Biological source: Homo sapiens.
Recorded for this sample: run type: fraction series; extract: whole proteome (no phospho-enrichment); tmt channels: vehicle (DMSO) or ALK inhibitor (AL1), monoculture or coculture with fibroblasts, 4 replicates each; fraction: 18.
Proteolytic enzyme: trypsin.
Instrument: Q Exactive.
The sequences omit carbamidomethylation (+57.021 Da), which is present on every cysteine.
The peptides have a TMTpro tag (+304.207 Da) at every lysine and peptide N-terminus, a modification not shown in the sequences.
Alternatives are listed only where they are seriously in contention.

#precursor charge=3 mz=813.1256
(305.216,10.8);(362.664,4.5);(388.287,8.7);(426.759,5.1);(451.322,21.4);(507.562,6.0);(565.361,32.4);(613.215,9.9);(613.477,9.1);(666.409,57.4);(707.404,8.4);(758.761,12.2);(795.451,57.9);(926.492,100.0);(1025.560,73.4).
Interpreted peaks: 305.216 = whole tag, 451.322 = y1, 565.361 = y2, 666.409 = y3, 795.451 = y4, 926.492 = y5, 1025.560 = y6
Putative peptide: KTETMNVVMETNK
Match confidence: 99%
Competing matches: none
Molecular formula: C86[13C]21H184N20[15N]6O32S2 | Calculated monoisotopic mass: 2436.3538 Da | Mass error: +0.5 ppm | Explained intensity: 85% | Cleavages seen: 6 of 12 | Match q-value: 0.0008 | Organism: Homo sapiens | Observed mass: 2436.355 Da